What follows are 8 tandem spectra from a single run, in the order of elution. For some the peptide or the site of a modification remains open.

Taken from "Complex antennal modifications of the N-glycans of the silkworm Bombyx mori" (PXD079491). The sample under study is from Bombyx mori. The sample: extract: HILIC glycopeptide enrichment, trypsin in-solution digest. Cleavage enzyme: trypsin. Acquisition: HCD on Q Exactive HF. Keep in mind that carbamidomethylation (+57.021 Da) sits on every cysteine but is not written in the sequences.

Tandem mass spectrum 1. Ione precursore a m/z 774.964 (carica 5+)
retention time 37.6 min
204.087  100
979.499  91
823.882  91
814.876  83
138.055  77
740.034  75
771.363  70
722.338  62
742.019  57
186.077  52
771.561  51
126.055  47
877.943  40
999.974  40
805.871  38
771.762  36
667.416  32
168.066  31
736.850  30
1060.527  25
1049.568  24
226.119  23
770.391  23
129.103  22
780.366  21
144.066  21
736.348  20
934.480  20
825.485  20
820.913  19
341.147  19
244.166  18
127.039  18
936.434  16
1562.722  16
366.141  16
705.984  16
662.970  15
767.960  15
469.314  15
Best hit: TVRPDEVHHQSGESSPQDENTAQEGEAEGTPTPKPK as its M+1 isotope [0.70] or TVRPDEVHHQSGESSPQDEN(+0.98)TAQEGEAEGTPTPKPK [0.15]
The extra dalton could be deamidation or an isotope peak.
Interpreted peaks (best match): 129.103 is y1-H2O | 226.119 is int PQ | 244.166 is y2 | 341.147 is int PQD | 469.314 is y4 | 662.970 is b18+++ | 667.416 is y6 | 705.984 is b19+++ | 736.850 is b13++ | 742.019 is y21+++ | 770.391 is y15++ | 771.363 is p-NH3^5 | 771.561 is p-NH3^5 iso1 | 771.762 is p-NH3^5 iso2 | 780.366 is b14++ | 814.876 is b15-H2O++ | 820.913 is y16++ | 823.882 is b15++ | 825.485 is y8 | 877.943 is y17++ | 934.480 is b8 | 936.434 is b17++ | 999.974 is y19++

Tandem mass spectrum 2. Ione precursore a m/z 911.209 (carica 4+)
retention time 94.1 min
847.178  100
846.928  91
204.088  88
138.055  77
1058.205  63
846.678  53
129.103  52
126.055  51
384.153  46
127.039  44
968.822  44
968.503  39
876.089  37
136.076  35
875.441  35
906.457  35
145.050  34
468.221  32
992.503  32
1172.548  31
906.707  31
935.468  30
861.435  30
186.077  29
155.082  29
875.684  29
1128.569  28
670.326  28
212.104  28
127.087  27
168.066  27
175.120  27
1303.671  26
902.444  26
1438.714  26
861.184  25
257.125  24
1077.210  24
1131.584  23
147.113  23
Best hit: AAGGPGGPTAVANAYSTGRGGVATSHATAYGGPRPDEKL as its M+2 isotope [0.40] or AAGGPGGPTAVAN(+0.98)AYSTGRGGVATSHATAYGGPRPDEKL as its M+1 isotope [0.15]
The extra dalton could be deamidation or an isotope peak.
Interpreted peaks (best match): 136.076 is immonium Y | 212.104 is int GGP | 257.125 is b4 | 468.221 is b7 | 906.457 is p-NH3++++ | 906.707 is p-NH3++++ iso1 | 935.468 is b22++ | 992.503 is y20++ | 1058.205 is y32+++ | 1077.210 is y33+++ | 1128.569 is y35+++ | 1131.584 is y10 | 1303.671 is y12

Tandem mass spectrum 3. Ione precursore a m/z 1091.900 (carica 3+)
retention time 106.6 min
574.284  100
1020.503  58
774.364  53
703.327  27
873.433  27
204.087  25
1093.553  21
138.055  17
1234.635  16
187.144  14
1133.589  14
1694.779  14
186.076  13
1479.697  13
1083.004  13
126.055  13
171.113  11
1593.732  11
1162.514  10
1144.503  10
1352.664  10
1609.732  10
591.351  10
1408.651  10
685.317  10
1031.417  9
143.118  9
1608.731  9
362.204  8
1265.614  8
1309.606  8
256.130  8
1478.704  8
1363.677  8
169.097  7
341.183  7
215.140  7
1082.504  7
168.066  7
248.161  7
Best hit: TISPAVSSVSSYSTHTAHGGHIAAYGAAPVFTK as its M+1 isotope [0.60]
Interpreted peaks: 187.144 is a2 | 215.140 is b2 | 248.161 is y2 | 591.351 is y5 | 1352.664 is y27++

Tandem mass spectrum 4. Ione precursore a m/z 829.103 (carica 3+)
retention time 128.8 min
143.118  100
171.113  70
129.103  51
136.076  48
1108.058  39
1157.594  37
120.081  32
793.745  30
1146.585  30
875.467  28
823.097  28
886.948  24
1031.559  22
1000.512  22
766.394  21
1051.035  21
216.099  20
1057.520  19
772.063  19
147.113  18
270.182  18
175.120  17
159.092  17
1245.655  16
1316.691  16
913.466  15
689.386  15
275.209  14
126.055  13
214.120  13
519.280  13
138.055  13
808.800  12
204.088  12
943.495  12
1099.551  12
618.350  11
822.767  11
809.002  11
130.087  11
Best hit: AVVNTNLAQEQAVDGVWAVEDKK as its M+1 isotope [0.99]
Interpreted peaks: 129.103 is y1-H2O | 130.087 is y1-NH3 | 143.118 is a2 | 147.113 is y1 | 159.092 is immonium W | 171.113 is b2 | 214.120 is int VN | 216.099 is int NT | 270.182 is b3 | 275.209 is y2 | 519.280 is y4 | 618.350 is y5 | 689.386 is y6 | 772.063 is y21+++ | 822.767 is p-H2O+++ | 823.097 is p-NH3+++ | 875.467 is y7 | 886.948 is y16++ | 943.495 is y17++ | 1000.512 is y18++ | 1031.559 is y9 | 1051.035 is y19++ | 1099.551 is y20-NH3++ | 1108.058 is y20++ | 1146.585 is y10 | 1157.594 is y21++ | 1245.655 is y11 | 1316.691 is y12

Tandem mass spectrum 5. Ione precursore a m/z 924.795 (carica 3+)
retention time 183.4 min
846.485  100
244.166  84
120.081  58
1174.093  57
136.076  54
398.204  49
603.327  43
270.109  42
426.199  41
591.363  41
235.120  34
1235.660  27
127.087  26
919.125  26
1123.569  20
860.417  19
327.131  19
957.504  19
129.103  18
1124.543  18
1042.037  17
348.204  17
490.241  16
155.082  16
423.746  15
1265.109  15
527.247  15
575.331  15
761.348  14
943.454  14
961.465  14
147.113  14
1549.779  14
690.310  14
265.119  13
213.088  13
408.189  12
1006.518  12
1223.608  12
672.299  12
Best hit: GPDGVTYAVTYVANEGGFQPSAPHIPK [0.95] or PGDGVTYAVTYVANEGGFQPSAPHIPK [0.05]
These differ by one swap of neighbours.
Interpreted peaks (best match): 120.081 is immonium F | 127.087 is a2 | 129.103 is y1-H2O | 136.076 is immonium Y | 147.113 is y1 | 155.082 is b2 | 213.088 is int PD | 235.120 is int PH | 244.166 is y2 | 265.119 is int TY | 270.109 is b3 | 327.131 is b4 | 348.204 is int PHI | 398.204 is a5 | 408.189 is b5-H2O | 423.746 is y8++ | 426.199 is b5 | 490.241 is int PSAPH | 527.247 is b6 | 591.363 is y5 | 603.327 is int PSAPHI | 672.299 is b7-H2O | 690.310 is b7 | 761.348 is b8 | 846.485 is y8 | 860.417 is b9 | 919.125 is p-NH3+++ | 943.454 is b10-H2O | 961.465 is b10 | 1006.518 is y19++ | 1042.037 is y20++ | 1123.569 is y21++ | 1174.093 is y22++ | 1223.608 is b12 | 1235.660 is y12 | 1265.109 is b25++ | 1549.779 is y15

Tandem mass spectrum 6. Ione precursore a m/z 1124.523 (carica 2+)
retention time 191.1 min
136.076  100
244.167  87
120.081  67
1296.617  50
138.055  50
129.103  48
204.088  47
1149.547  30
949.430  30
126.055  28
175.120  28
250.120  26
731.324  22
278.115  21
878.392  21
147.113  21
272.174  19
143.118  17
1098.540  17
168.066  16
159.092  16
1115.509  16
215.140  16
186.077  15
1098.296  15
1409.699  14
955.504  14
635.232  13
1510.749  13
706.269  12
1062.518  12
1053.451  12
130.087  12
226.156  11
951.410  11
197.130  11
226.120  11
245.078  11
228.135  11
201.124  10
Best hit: NYGSDEATIFSLAFGEDADPK as its M+1 isotope [0.99]
Interpreted peaks: 120.081 is immonium F | 129.103 is y1-H2O | 130.087 is y1-NH3 | 136.076 is immonium Y | 147.113 is y1 | 197.130 is int TI-H2O | 201.124 is int SL | 215.140 is int TI | 226.156 is y2-H2O | 244.167 is y2 | 245.078 is int DE | 250.120 is a2 | 278.115 is b2 | 731.324 is y7 | 878.392 is y8 | 949.430 is y9 | 951.410 is b9 | 1062.518 is y10 | 1115.509 is p-NH3++ | 1149.547 is y11 | 1296.617 is y12 | 1409.699 is y13 | 1510.749 is y14

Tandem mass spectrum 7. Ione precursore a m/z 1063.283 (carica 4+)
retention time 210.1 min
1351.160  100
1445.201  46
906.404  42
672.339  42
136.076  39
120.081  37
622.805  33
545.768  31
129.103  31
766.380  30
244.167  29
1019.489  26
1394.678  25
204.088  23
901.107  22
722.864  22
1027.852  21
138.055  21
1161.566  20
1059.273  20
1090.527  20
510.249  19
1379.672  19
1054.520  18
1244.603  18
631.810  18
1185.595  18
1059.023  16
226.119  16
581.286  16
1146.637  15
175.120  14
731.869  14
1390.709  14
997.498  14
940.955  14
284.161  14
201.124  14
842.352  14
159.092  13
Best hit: unassigned

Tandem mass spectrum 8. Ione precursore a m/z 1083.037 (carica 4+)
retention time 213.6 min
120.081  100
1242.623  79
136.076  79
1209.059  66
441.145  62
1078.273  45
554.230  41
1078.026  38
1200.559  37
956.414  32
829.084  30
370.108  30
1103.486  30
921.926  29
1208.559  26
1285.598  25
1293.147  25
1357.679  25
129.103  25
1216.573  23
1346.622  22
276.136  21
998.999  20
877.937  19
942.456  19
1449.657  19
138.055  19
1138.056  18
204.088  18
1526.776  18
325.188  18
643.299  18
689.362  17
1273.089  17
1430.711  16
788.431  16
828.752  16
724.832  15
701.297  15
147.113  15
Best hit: ETMGHESALFLSYFQTPLNYLEGGNPSGFNHVVTNAGAQK as its M+3 isotope [0.90]
Interpreted peaks: 120.081 is immonium F | 129.103 is y1-H2O | 136.076 is immonium Y | 147.113 is y1 | 276.136 is int FQ | 325.188 is int PLN | 643.299 is b12-H2O++ | 689.362 is y7 | 724.832 is b13-H2O++ | 788.431 is y8 | 828.752 is y24+++ | 829.084 is y24+++ iso1 | 877.937 is y18++ | 921.926 is b16++ | 942.456 is y19++ | 956.414 is b9 | 998.999 is y20++ | 1078.026 is p-NH3++++ | 1078.273 is p-NH3++++ iso1 | 1103.486 is b10 | 1216.573 is b11 | 1242.623 is y24++ | 1285.598 is b12-H2O | 1293.147 is y25++ | 1430.711 is y27++ | 1526.776 is y15